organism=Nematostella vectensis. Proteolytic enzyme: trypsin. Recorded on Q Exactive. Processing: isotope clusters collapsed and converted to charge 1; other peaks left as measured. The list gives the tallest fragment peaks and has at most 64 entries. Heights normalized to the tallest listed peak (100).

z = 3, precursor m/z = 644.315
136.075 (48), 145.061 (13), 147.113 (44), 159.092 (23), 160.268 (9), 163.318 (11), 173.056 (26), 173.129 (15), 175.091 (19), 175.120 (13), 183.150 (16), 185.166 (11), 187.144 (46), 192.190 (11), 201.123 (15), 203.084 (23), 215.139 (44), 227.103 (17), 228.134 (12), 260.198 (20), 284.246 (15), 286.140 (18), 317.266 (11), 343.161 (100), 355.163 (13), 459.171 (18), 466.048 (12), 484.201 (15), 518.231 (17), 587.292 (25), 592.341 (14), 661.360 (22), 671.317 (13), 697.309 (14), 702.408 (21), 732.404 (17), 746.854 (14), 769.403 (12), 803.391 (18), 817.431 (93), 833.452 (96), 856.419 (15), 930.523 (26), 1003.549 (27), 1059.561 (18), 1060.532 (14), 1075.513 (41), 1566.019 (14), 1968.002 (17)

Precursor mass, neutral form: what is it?
The value is 1929.923 Da, the product of (m/z − 1.00728) and 3.

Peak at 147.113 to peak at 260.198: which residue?
The gap equals 113.085 and corresponds to leucine or isoleucine (L/I), which has a residue mass of 113.084.

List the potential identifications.
MAISDPEQELDDLDVLK (0.99)

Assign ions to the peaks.
147.113  y_1 +K
260.198  y_2 +L
702.408  y_6
817.431  y_7 +D
930.523  y_8 +L
1059.561  y_9 +E
203.084  b_2 +MA
518.231  b_5 +ISD
856.419  y_15-NH3 2+
175.091  a_2
355.163  int(PEQ)
459.171  int(DDLD)

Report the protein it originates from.
Right handed beta helix domain-containing protein (NEMVEDRAFT_v1g170503, A7SGU4), residues 216 to 232.

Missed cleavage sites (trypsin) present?
None present.

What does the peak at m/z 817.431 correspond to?
You are looking at y_7 at m/z 817.431, which corresponds to the last 7 residues (DDLDVLK), charge 1+.

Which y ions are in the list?
y1, y2, y6, y7, y8 and y9.